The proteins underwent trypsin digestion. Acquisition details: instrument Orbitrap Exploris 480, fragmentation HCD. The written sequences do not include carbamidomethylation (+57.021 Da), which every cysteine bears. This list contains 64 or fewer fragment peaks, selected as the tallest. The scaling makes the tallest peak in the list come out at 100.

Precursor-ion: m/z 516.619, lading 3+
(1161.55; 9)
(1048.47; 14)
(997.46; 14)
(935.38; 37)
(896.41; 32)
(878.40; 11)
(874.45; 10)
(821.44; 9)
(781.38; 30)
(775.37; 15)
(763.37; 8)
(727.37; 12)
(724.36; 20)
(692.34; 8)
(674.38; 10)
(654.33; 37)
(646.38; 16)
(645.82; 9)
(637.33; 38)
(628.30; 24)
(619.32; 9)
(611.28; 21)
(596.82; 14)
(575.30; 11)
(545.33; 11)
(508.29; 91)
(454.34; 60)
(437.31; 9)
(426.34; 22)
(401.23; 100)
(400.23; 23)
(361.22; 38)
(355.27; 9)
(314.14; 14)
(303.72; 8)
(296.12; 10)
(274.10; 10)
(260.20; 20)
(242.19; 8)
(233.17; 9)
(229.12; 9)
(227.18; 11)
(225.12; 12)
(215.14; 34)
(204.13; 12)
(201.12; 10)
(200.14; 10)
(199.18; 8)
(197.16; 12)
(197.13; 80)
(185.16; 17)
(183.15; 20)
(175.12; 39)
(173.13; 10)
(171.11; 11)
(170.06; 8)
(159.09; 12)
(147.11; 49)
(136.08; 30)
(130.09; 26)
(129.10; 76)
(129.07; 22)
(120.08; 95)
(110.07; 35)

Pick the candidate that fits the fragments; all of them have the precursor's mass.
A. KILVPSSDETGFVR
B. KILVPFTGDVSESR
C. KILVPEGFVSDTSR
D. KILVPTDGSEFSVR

Answer: D
Number of matched b and y ions: 5 for A, 5 for B, 5 for C and 11 for D.

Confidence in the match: 99%
Ions assigned:
120.08 → immonium F
175.12 → y1
242.19 → b2
274.10 → int TDG
296.12 → int PTD-H2O
314.14 → int PTD
355.27 → b3
361.22 → y3
426.34 → a4
437.31 → b4-NH3
454.34 → b4
508.29 → y4
619.32 → y5-H2O
637.33 → y5
724.36 → y6
763.37 → y7-H2O
781.38 → y7
878.40 → y8-H2O
896.41 → y8
997.46 → y9
Probable co-eluting peptide: VDRQEVFVELEGK, charge 3, m/z 516.61; its peaks: y1 147.11, y2 204.13, y5 575.30, b6 727.37, y7 821.44, b7 874.45